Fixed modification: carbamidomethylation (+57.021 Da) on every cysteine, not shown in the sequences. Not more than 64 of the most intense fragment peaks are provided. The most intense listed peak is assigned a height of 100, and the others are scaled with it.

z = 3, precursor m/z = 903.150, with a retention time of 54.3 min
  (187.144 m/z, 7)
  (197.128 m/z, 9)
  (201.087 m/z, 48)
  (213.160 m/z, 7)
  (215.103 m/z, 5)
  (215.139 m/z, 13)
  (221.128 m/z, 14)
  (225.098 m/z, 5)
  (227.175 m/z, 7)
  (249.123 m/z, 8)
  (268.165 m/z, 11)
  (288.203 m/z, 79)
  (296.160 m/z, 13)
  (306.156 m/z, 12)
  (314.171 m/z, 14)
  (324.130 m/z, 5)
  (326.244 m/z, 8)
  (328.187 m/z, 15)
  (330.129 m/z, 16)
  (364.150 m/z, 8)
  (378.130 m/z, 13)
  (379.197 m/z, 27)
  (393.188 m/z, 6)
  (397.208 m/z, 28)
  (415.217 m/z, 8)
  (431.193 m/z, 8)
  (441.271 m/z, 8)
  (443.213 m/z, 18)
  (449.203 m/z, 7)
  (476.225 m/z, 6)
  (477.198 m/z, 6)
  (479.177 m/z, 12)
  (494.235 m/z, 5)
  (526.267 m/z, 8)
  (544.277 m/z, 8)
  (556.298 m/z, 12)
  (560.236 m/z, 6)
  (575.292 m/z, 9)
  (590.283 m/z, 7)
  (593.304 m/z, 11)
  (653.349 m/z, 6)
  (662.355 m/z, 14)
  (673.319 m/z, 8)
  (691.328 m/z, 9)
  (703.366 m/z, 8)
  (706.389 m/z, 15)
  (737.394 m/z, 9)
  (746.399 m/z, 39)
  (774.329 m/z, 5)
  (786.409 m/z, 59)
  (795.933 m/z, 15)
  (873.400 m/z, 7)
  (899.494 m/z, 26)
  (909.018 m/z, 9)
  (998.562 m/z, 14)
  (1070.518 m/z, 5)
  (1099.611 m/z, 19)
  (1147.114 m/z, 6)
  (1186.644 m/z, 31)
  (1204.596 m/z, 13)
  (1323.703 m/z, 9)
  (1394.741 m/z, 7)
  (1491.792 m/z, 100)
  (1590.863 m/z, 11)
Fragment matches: 187.144 is LT-CO internal | 197.128 is VP internal | 201.087 is b(2) | 213.160 is VL internal | 215.103 is DV internal | 215.139 is LT internal | 221.128 is TF-CO internal | 225.098 is HS internal | 227.175 is LL internal | 249.123 is TF internal | 268.165 is VPA internal | 288.203 is y(2) | 296.160 is b(3)-H2O | 306.156 is PAH internal | 314.171 is b(3) | 326.244 is VLL internal | 328.187 is DVL internal | 330.129 is DDV internal | 364.150 is TFD internal | 378.130 is FDD internal | 393.188 is PAHS internal | 397.208 is b(4)-H2O | 415.217 is b(4) | 441.271 is DVLL internal | 443.213 is DDVL internal | 477.198 is FDDV internal | 479.177 is TFDD internal | 494.235 is PAHST internal | 544.277 is b(5)-H2O | 593.304 is PAHSTV internal | 653.349 is y(12)-H2O^2+ | 662.355 is y(12)^2+ | 737.394 is y(14)-H2O^2+ | 746.399 is y(14)^2+ | 774.329 is b(7)-H2O | 786.409 is y(7) | 795.933 is y(15)^2+ | 873.400 is b(8)-H2O | 899.494 is y(8) | 909.018 is y(17)^2+ | 998.562 is y(9) | 1099.611 is y(10) | 1147.114 is y(21)^2+ | 1186.644 is y(11) | 1323.703 is y(12) | 1394.741 is y(13) | 1491.792 is y(14) | 1590.863 is y(15)
Putative IDs: {"EALTFDDVLLVPAHSTVLPNTADIR": 0.99}
Formula: C121H195N31O39; Calculated mass: 2706.4228 Da; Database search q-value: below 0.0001; Source protein: Inosine-5'-monophosphate dehydrogenase (guaB, B6EGZ5); Location: 7-31; Neutral mass: 2706.428 Da; Residues whose order the peaks leave open: E1-A2, F5-V8, P19-D23, I24-R25

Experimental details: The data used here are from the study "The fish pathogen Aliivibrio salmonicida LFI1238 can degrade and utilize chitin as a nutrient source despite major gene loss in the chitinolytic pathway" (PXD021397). The sample originates from Aliivibrio salmonicida LFI1238. The sample: strain: LFI1238; medium: minimal medium with 1% beta-chitin as sole carbon source; time: mid-exponential phase. Digestion enzyme: trypsin. The fragmentation method was HCD, and the measurements were made on Q Exactive.